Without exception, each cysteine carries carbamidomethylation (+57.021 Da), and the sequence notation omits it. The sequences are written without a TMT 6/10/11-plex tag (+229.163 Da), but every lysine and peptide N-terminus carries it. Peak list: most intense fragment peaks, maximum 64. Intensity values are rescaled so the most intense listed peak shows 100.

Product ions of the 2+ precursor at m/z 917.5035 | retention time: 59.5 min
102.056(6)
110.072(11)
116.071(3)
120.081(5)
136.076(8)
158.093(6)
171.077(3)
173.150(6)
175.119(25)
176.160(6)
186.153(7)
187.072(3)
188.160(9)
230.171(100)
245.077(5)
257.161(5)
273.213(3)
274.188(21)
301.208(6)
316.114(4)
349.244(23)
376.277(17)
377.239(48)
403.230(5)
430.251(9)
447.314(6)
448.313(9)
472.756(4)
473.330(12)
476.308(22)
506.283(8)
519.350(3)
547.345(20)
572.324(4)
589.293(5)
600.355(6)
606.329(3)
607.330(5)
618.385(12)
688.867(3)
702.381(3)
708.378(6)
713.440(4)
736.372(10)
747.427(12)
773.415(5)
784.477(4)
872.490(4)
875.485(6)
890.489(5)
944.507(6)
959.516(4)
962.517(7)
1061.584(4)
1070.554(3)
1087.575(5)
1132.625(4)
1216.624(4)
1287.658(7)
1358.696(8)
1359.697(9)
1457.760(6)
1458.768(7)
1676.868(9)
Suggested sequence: FVAAEQSVALGEEVR (0.99)
Mods: only the fixed ones; Elemental formula: C78[13C]4H133N20[15N]O26; Calculated mass: 1832.9835 Da; Bonds covered: 13 of 14; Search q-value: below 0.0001; From protein: Heat shock 70 kDa protein 12B (Hspa12b, Q9CZJ2); Location: 577-591; Organism: Mus musculus; Order not shown by the fragments: G11-E12
Assigned peaks: 175.119 y1; 274.188 y2; 403.230 y3; 589.293 y5; 702.381 y6; 773.415 y7; 872.490 y8; 959.516 y9; 1087.575 y10; 1216.624 y11; 1287.658 y12; 1358.696 y13; 1457.760 y14; 377.239 b1; 476.308 b2; 547.345 b3; 618.385 b4; 747.427 b5; 875.485 b6; 962.517 b7; 1061.584 b8; 1132.625 b9; 158.093 y1-NH3; 257.161 y2-NH3; 1070.554 y10-NH3; 944.507 b7-H2O; 349.244 a1; 448.313 a2; 519.350 a3; 187.072 GE internal; 316.114 GEE internal; 102.056 immonium E; 120.081 immonium F; 230.171 whole tag; 1359.697 y13 13C; 1458.768 y14 13C

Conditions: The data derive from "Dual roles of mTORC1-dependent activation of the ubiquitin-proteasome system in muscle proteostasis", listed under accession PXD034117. Taxonomy: Mus musculus. Recorded for this sample: material: skeletal muscle. The proteins had been digested by trypsin. The experiment used Q Exactive HF as its mass spectrometer.